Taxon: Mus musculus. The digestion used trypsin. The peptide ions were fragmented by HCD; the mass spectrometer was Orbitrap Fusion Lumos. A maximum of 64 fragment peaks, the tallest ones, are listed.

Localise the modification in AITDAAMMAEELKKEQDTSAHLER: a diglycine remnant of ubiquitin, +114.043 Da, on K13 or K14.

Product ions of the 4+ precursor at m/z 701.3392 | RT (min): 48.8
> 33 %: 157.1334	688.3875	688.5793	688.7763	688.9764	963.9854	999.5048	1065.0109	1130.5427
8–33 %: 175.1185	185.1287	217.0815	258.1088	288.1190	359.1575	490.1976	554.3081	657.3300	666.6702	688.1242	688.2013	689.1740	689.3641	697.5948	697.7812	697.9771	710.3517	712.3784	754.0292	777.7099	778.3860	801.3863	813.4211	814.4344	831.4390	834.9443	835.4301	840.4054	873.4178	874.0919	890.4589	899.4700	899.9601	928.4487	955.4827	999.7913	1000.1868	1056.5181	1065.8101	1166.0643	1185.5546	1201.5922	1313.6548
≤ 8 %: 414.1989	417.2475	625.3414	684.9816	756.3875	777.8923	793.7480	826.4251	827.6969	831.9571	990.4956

Site assignment: K13 (AITDAAMMAEELK[GG]KEQDTSAHLER). Modification at K13 explains y11^2 at 657.3300 and y11 at 1313.6548; modification at K14 does not.

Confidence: 98%
Explained peaks: 157.13 (a2); 175.12 (y1); 185.13 (b2); 217.08 (int(TD)); 258.11 (int(EQ)); 288.12 (int(TDA)); 359.16 (int(TDAA)); 417.25 (y3); 554.31 (y4); 625.34 (y5); 657.33 (y11^2); 666.67 (y16^3); 710.35 (y17^3); 712.38 (y6); 754.03 (y18^3); 777.71 (y19^3); 778.39 (y12^2); 801.39 (y20^3); 813.42 (y7); 826.43 (y13-NH3^2); 834.94 (y13^2); 873.42 (y22^3); 890.46 (y14-H2O^2); 899.47 (y14^2); 928.45 (y8); 955.48 (y15-NH3^2); 963.99 (y15^2); 990.50 (y16-H2O^2); 999.50 (y16^2); 1056.52 (y9); 1065.01 (y17^2); 1130.54 (y18^2); 1166.06 (y19^2); 1185.55 (y10); 1201.59 (y20^2); 1313.65 (y11)